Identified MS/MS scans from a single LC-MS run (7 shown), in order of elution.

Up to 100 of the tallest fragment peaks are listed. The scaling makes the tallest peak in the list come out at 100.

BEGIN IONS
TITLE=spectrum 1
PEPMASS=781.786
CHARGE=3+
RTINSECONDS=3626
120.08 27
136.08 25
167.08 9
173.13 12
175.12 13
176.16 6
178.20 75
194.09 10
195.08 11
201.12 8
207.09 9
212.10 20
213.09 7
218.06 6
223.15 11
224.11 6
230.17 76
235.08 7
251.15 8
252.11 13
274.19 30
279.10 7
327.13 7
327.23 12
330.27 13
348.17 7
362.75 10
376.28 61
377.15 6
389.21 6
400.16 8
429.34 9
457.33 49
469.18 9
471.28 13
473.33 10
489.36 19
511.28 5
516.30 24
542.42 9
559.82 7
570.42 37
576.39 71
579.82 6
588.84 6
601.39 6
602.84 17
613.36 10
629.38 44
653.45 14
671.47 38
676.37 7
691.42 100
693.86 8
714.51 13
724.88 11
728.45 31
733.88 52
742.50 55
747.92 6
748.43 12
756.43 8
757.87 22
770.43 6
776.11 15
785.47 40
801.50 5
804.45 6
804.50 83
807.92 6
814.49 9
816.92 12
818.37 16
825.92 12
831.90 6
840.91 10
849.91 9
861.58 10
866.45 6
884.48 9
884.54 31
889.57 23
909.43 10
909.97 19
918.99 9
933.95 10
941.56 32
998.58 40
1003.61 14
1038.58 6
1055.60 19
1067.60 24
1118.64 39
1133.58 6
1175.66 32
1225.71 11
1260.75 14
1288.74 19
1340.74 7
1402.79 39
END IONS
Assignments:
691.42 → y_4
804.50 → y_5
230.17 → whole tag
576.39 → y_3
376.28 → y_1
742.50 → b_5
457.33 → b_2
1402.79 → b_11
1118.64 → b_8
671.47 → b_4
570.42 → b_3
941.56 → y_6
1175.66 → b_9
120.08 → imm F
889.57 → b_6
489.36 → y_2
1288.74 → b_10
1055.60 → y_7
776.11 → precursor-NH3+++
653.45 → b_4-H2O
1260.75 → a_10
1003.61 → b_7
330.27 → a_1
252.11 → internal NH
471.28 → y_6++
714.51 → a_5
327.23 → b_4-H2O++
173.13 → internal SL-CO
1225.71 → y_9
223.15 → internal HL-CO
861.58 → a_6
613.36 → y_9++
362.75 → b_5-H2O++
542.42 → a_3
918.99 → b_15-H2O++
884.48 → b_14++
429.34 → a_2
201.12 → internal SL
251.15 → internal HL
559.82 → b_8++
1340.74 → y_10
1038.58 → y_7-NH3
377.15 → internal FND
770.43 → b_12++
579.82 → b_9-NH3++
224.11 → internal NH-CO
Shortlist:
  K[TMT6plex]VITAFNDGLNHLDSLK[TMT6plex] (very high, 98%)
Elemental formula: C100[13C]8H177N25[15N]2O30 | Bond coverage: 15 of 16

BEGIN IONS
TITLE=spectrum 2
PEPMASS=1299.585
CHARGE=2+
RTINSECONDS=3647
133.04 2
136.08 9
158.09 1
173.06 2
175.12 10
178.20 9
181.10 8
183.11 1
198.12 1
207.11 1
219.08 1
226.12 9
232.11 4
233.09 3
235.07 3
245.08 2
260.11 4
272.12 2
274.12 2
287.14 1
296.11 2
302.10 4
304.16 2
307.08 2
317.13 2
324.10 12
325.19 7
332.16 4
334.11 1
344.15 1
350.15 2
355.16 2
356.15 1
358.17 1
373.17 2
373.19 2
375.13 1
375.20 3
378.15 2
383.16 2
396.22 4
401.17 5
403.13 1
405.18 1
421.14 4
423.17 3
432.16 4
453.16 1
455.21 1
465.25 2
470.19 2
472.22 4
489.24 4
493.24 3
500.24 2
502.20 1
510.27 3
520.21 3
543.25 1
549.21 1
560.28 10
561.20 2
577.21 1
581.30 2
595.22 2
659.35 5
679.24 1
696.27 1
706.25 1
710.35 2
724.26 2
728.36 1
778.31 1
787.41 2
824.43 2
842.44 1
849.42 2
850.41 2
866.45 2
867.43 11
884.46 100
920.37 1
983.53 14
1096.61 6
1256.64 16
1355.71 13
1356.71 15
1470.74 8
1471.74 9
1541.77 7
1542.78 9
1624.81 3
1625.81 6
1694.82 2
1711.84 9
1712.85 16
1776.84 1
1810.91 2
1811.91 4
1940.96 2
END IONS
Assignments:
884.46 → y_8
1712.85 → y_16-CH4SO M+1
1256.64 → y_11
1356.71 → y_12 M+1
983.53 → y_9
1355.71 → y_12
324.10 → b_2
867.43 → y_8-NH3
560.28 → y_5
175.12 → y_1
1542.78 → y_14 M+1
1471.74 → y_13 M+1
1711.84 → y_16-CH4SO
136.08 → imm Y
226.12 → internal PQ
1470.74 → y_13
325.19 → internal VPQ
1541.77 → y_14
1096.61 → y_10
401.17 → internal VGDE
659.35 → y_6
260.11 → internal C[Carbamidomethyl]V
396.22 → internal PQVA
302.10 → internal GDE
232.11 → internal C[Carbamidomethyl]V-CO
489.24 → y_4
421.14 → internal SM[Oxidation]AD
432.16 → internal C[Carbamidomethyl]VGD
472.22 → y_4-NH3
375.20 → y_3
423.17 → b_3
1624.81 → y_15-CH4SO
510.27 → internal PQVAN
235.07 → internal SM[Oxidation]
272.12 → internal VGD
296.11 → a_2
581.30 → internal PQVANA
245.08 → internal DE
317.13 → internal C[Carbamidomethyl]VG
373.19 → internal VC[Carbamidomethyl]L
304.16 → y_2
1810.91 → y_17-CH4SO
787.41 → y_7
595.22 → b_5
133.04 → imm C(cam)
724.26 → b_6
274.12 → internal C[Carbamidomethyl]L
173.06 → internal GD
866.45 → y_8-H2O
543.25 → y_5-NH3
287.14 → y_2-NH3
375.13 → internal DVC[Carbamidomethyl]
706.25 → b_6-H2O
577.21 → b_5-H2O
334.11 → internal M[Oxidation]AD
344.15 → internal DEV
358.17 → y_3-NH3
696.27 → a_6
219.08 → internal M[Oxidation]A
198.12 → internal PQ-CO
405.18 → internal VSM[Oxidation]A
158.09 → y_1-NH3
Shortlist:
  YC[Carbamidomethyl]VGDEVSM[Oxidation]ADVC[Carbamidomethyl]LVPQVANAER (very high, 99%)
Elemental formula: C107H172N30O39S3 | Bond coverage: 18 of 22

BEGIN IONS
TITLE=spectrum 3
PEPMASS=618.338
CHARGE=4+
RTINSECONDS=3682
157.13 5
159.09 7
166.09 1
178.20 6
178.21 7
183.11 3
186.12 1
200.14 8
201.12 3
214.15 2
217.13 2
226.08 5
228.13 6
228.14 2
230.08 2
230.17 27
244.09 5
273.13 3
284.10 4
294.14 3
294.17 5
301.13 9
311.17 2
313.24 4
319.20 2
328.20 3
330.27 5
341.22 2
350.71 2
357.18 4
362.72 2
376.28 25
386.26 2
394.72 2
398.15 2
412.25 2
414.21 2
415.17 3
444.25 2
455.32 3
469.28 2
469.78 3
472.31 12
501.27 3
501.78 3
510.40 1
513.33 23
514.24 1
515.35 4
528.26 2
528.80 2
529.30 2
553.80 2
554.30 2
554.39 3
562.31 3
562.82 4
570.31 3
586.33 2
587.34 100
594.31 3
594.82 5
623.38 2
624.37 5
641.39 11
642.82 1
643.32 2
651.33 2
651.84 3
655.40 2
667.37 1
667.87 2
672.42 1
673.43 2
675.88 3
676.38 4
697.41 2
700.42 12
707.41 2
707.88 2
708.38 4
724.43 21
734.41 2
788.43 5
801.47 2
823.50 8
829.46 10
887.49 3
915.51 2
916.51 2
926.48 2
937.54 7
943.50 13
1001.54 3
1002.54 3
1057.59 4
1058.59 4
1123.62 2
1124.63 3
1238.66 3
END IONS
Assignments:
587.34 → b_3
230.17 → whole tag
376.28 → y_1
513.33 → y_2
724.43 → y_4-CH4SO
943.50 → b_6
472.31 → b_2
700.42 → b_4
641.39 → y_3
829.46 → b_5
301.13 → internal NW
200.14 → internal NI-CO
823.50 → y_5-CH4SO
159.09 → imm W
937.54 → y_6-CH4SO
228.13 → internal NI
788.43 → y_4
244.09 → internal EN
624.37 → y_3-NH3
294.17 → b_3++
330.27 → a_1
226.08 → internal EN-H2O
676.38 → y_9-CH4SO++ M+1
357.18 → internal IEN
1002.54 → y_6 M+1
273.13 → internal NW-CO
651.84 → y_8++ M+1
1001.54 → y_6
594.31 → y_7++
415.17 → internal NWN
501.78 → y_6++ M+1
675.88 → y_9-CH4SO++
570.31 → b_3-NH3
501.27 → y_6++
562.31 → y_7-CH4SO++
1124.63 → y_7-CH4SO M+1
469.78 → y_6-CH4SO++ M+1
887.49 → y_5
529.30 → b_7++ M+1
528.80 → b_7++
1123.62 → y_7-CH4SO
651.33 → y_8++
926.48 → b_6-NH3
469.28 → y_6-CH4SO++
801.47 → a_5
623.38 → y_3-H2O
394.72 → y_4++
444.25 → y_5++
362.72 → y_4-CH4SO++
412.25 → y_5-CH4SO++
230.08 → internal ND
414.21 → internal LNW
341.22 → internal NIL
916.51 → a_6 M+1
528.26 → internal LNWN
915.51 → a_6
350.71 → b_4++
643.32 → y_8-NH3++ M+1
707.88 → y_9++
228.14 → b_2-NH3++
514.24 → internal NWNV
642.82 → y_8-NH3++
672.42 → a_4
Shortlist:
  K[TMT6plex]NDIENILNWNVM[Oxidation]QHK[TMT6plex] (high, 85%)
  [TMT6plex]-KNDIENILNWNVM[Oxidation]QHK[TMT6plex] (very low, 15%)
Elemental formula: C103[13C]8H178N28[15N]2O31S | Bond coverage: 14 of 15

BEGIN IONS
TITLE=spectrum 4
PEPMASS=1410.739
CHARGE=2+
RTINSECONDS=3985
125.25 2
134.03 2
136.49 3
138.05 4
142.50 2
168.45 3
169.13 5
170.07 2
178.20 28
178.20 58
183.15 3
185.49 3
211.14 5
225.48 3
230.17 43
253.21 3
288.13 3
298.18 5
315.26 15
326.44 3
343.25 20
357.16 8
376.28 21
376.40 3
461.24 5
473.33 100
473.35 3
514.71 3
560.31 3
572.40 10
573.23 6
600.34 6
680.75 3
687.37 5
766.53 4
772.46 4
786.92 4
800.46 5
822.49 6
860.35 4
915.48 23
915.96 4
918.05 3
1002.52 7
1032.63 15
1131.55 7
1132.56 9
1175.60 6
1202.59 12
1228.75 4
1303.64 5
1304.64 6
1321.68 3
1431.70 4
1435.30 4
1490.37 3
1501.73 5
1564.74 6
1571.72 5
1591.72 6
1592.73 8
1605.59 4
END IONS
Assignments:
473.33 → y_2
230.17 → whole tag
915.48 → b_6
376.28 → y_1
343.25 → b_1
315.26 → a_1
1032.63 → y_7
1202.59 → b_9
572.40 → y_3
1132.56 → b_8 M+1
357.16 → internal C[Carbamidomethyl]PV
1592.73 → b_12 M+1
1131.55 → b_8
1002.52 → b_7
1591.72 → b_12
573.23 → internal PC[Carbamidomethyl]SLD
600.34 → b_3
822.49 → y_5
1304.64 → b_10 M+1
1303.64 → b_10
461.24 → internal PLSY
298.18 → internal PLS
687.37 → b_4
800.46 → b_5
211.14 → internal PL
1431.70 → b_11
1228.75 → y_9
772.46 → a_5
560.31 → internal PLSYV
183.15 → internal PL-CO
Shortlist:
  [TMT6plex]-LPC[Carbamidomethyl]SLDSEATQC[Carbamidomethyl]PVPLSYVPK[TMT6plex] at M+1 (very high, 99%)
Elemental formula: C119[13C]8H205N27[15N]2O38S2 | Bond coverage: 16 of 20

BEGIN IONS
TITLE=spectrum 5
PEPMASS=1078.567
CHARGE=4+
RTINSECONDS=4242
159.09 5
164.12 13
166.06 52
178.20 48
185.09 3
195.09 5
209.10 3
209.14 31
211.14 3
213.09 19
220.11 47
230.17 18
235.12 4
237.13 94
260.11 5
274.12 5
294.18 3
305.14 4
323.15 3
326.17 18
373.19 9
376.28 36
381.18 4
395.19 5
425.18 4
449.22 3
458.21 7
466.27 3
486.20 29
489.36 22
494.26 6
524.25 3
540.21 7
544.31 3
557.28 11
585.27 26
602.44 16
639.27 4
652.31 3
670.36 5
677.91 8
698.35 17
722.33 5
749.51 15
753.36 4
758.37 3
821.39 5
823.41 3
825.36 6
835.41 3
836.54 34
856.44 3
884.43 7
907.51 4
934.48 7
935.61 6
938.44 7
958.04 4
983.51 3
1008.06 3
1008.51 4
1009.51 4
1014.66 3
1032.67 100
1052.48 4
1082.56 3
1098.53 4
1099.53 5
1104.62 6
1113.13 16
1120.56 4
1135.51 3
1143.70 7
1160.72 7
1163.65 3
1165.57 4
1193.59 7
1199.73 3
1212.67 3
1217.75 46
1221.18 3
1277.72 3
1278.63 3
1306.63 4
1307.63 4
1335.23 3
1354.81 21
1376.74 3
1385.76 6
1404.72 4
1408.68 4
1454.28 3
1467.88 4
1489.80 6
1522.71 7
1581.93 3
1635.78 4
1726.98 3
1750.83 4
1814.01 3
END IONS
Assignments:
1032.67 → y_7
237.13 → b_2
1217.75 → y_9
376.28 → y_1
836.54 → y_5
209.14 → a_2
486.20 → internal PDLC[Carbamidomethyl]
585.27 → internal PDLC[Carbamidomethyl]V
489.36 → y_2
1354.81 → y_10
213.09 → internal PD
326.17 → internal PDL
230.17 → whole tag
698.35 → internal PDLC[Carbamidomethyl]VI
1113.13 → y_19++
602.44 → y_3
749.51 → y_4
373.19 → internal LC[Carbamidomethyl]V
677.91 → y_10++
1143.70 → y_8-NH3
1160.72 → y_8
934.48 → b_8
935.61 → y_6
1104.62 → y_19-NH3++
821.39 → b_7
159.09 → imm W
260.11 → internal C[Carbamidomethyl]V
195.09 → internal HG
274.12 → internal LC[Carbamidomethyl]
722.33 → b_6
1120.56 → b_9
235.12 → internal HP
1404.72 → y_36+++
1467.88 → y_11
425.18 → internal DAHT
544.31 → internal PVSFL
1163.65 → y_20++
1014.66 → y_7-H2O
1199.73 → y_9-H2O
209.10 → internal AH
211.14 → internal PL
1008.06 → y_17++
185.09 → internal PD-CO
323.15 → internal HGQ
1376.74 → y_24-NH3++
1581.93 → y_12
449.22 → b_4
Shortlist:
  VHPDLC[Carbamidomethyl]VIWVDAHTDINTPLTTSSGNLHGQPVSFLLK[TMT6plex] (very high, 99%)
Elemental formula: C191[13C]4H305N50[15N]O57S | Bond coverage: 22 of 36

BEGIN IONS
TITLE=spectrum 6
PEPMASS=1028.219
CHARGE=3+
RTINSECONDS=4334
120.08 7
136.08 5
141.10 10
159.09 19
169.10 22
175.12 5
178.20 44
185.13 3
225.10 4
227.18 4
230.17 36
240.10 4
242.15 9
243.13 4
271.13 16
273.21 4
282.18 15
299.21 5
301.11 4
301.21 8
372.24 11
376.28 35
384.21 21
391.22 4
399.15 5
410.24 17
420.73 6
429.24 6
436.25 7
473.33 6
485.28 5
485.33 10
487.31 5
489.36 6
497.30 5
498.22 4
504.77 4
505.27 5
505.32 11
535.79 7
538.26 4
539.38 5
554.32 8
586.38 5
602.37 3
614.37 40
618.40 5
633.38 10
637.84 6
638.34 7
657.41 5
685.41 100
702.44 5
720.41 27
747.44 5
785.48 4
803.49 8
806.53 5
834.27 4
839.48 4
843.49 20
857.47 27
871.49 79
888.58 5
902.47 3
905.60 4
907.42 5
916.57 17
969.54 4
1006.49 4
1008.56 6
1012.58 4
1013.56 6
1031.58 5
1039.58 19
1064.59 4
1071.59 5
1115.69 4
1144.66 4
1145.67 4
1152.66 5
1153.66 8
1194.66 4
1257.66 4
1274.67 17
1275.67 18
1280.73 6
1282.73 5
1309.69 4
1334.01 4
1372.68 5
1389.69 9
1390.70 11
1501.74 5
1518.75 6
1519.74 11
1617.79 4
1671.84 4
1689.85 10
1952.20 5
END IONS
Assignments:
685.41 → b_5
871.49 → b_6
614.37 → b_4
230.17 → whole tag
376.28 → y_1
720.41 → y_4
857.47 → y_5
169.10 → internal PA
843.49 → a_6
159.09 → imm W
1039.58 → b_8
1275.67 → y_10 M+1
410.24 → internal PALQ
1274.67 → y_10
282.18 → internal PAL
372.24 → b_2
505.32 → y_2
1390.70 → y_11 M+1
1519.74 → y_12 M+1
485.33 → b_3
633.38 → y_3
141.10 → internal PA-CO
1389.69 → y_11
242.15 → internal LQ
301.21 → b_1
1153.66 → b_9 M+1
120.08 → imm F
535.79 → y_8++
638.34 → y_10++ M+1
1280.73 → b_10
429.24 → y_5++
1518.75 → y_12
1013.56 → y_7
637.84 → y_10++
1152.66 → b_9
586.38 → a_4
657.41 → a_5
1372.68 → y_11-NH3
487.31 → y_2-H2O
273.21 → a_1
225.10 → internal HS
243.13 → internal LE
185.13 → internal AL
Shortlist:
  [TMT6plex]-AALEAWPALQIAVEN[Deamidated]GFGGVHSQEK[TMT6plex] at M+1 (high, 90%)
Elemental formula: C134[13C]8H219N33[15N]2O41 | Bond coverage: 19 of 24

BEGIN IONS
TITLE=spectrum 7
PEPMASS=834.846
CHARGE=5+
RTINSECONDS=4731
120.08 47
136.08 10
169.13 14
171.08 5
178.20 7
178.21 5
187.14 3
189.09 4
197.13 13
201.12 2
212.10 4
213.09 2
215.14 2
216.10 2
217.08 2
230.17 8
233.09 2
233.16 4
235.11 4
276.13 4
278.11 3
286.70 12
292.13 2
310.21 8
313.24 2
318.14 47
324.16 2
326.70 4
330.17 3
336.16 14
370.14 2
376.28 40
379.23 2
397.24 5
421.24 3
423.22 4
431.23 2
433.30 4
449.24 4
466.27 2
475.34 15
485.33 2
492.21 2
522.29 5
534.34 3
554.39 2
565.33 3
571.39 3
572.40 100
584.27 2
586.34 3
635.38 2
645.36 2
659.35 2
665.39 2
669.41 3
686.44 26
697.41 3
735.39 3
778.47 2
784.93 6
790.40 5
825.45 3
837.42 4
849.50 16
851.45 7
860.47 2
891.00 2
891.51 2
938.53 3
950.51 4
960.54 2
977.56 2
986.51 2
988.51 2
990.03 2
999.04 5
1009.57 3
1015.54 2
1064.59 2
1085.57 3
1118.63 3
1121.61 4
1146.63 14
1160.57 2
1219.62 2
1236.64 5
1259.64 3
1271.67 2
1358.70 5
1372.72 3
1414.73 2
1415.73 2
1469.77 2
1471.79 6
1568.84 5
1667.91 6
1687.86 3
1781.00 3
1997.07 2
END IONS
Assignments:
572.40 → y_3
120.08 → imm F
318.14 → b_3-H2O
376.28 → y_1
686.44 → y_4
849.50 → y_5
475.34 → y_2
336.16 → b_3
169.13 → internal PV-CO
197.13 → internal PV
286.70 → y_3++
136.08 → imm Y
230.17 → whole tag
310.21 → internal LPV
522.29 → internal PPEVV
171.08 → b_2-H2O
1236.64 → y_9
397.24 → internal PVLS
1121.61 → y_8
449.24 → b_4
189.09 → b_2
276.13 → internal FQ
950.51 → b_18-H2O++
423.22 → internal PPEV
212.10 → internal NP
187.14 → internal LT-CO
669.41 → y_4-NH3
421.24 → a_4
330.17 → internal LTD
278.11 → internal YN
492.21 → internal TDFQ
1064.59 → y_7
645.36 → b_6
554.39 → y_3-H2O
635.38 → internal PPEVVL
960.54 → y_6-NH3
215.14 → internal LT
216.10 → internal SQ
292.13 → internal QY
977.56 → y_6
1219.62 → y_9-NH3
431.23 → b_4-H2O
201.12 → internal LS
217.08 → internal TD
324.16 → internal PPE
Shortlist:
  STFLPVLSSVQNLAHPPEVVLTDFQTLDGSQYNPVK[TMT6plex] (high, 90%)
Elemental formula: C187[13C]4H298N45[15N]O58 | Bond coverage: 13 of 35

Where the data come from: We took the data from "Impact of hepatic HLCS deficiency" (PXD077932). This one is from Mus musculus. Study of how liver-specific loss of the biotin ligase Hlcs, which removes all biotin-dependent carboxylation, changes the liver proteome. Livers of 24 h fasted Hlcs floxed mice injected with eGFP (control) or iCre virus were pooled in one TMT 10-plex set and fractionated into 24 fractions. The sample: run type: fraction series; material: liver; genotype: Hlcs floxed; time: 24 h fasted; tmt mix: eGFP-injected control and iCre-injected Hlcs liver knockout; fraction: 8. The protein sample was treated with trypsin for digestion. Acquisition: HCD on Orbitrap Fusion Lumos.